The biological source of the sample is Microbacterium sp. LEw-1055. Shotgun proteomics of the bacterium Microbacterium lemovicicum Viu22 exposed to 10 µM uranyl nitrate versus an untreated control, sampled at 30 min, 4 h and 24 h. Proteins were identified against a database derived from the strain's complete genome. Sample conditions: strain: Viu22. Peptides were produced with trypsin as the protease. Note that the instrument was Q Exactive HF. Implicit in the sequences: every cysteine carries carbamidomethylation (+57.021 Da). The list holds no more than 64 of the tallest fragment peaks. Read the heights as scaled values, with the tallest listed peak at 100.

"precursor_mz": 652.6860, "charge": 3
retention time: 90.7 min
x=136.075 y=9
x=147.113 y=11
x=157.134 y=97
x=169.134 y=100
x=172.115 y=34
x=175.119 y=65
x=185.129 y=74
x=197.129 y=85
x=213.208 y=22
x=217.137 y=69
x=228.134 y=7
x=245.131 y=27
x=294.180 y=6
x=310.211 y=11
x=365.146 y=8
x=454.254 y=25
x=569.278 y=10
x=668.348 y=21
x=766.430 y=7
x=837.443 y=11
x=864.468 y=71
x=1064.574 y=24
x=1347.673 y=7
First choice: MLASYNLVSLPVVDAAHR, 0.90
PTMs: none
Chemical formula: C87H142N24O25S
Calculated monoisotopic mass: 1955.0299 Da
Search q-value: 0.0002
Observed mass: 1955.036 Da
Order not fixed by the main ion series: M1-L2, A3-V8, S9-L10, P11-V12, A15-H17
Fragment matches:
  175.119 y1
  454.254 y4
  569.278 y5
  668.348 y6
  864.468 y8
  1064.574 y10
  245.131 b2
  217.137 a2
  157.134 int LA-CO
  169.134 int PV-CO
  185.129 int LA
  197.129 int PV
  228.134 int NL
  310.211 int LPV
  365.146 int SYN
  136.075 imm Y